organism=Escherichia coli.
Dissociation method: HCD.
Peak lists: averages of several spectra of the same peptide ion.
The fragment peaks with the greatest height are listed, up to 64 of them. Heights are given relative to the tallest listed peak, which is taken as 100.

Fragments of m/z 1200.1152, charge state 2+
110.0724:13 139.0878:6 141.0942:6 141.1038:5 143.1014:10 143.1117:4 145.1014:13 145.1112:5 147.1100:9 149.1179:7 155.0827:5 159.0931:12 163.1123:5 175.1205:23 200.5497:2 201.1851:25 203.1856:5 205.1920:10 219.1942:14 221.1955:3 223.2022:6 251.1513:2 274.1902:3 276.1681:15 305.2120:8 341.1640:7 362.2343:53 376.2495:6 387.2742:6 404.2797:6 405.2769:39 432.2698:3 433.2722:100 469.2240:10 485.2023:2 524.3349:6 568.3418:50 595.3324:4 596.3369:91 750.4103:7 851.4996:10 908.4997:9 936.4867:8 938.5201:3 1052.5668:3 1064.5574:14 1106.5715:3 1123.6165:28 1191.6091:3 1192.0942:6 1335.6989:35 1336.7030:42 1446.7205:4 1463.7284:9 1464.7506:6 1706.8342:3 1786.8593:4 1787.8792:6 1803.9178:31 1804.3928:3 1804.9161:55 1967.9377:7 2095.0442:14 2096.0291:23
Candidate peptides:
#1 [+304.2054]-GAYPGWQPDANSPVMHLVR | 0.99
Mods: an iTRAQ 8-plex tag on the N-terminus
Formula: C101[13C]7H163N30[15N]O29S
Explained intensity: 77%
Protein match: Cytosol non-specific dipeptidase (pepD, P15288)
Species: Escherichia coli
Order not shown by the fragments: P8-D9, P13-M15
Peak labels: 110.0724 immonium H, 155.0827 int PG, 159.0931 immonium W, 175.1205 y1, 251.1513 int HL, 274.1902 y2, 305.2120 tag ion, 341.1640 int PGW, 362.2343 b1, 387.2742 y3, 405.2769 a2, 433.2722 b2, 469.2240 int PGWQ, 485.2023 int PDANS, 524.3349 y4, 568.3418 a3, 596.3369 b3, 750.4103 b5, 851.4996 y7, 908.4997 a6, 936.4867 b6, 938.5201 y8, 1052.5668 y9, 1064.5574 b7, 1106.5715 y10-NH3, 1123.6165 y10, 1191.6091 precursor-NH3++, 1192.0942 precursor-NH3++ isotope, 1335.6989 y12, 1336.7030 y12 isotope, 1446.7205 y13-NH3, 1463.7284 y13, 1464.7506 y13 isotope, 1706.8342 y15, 1786.8593 y16-NH3, 1787.8792 y16-NH3 isotope, 1803.9178 y16, 1804.9161 y16 isotope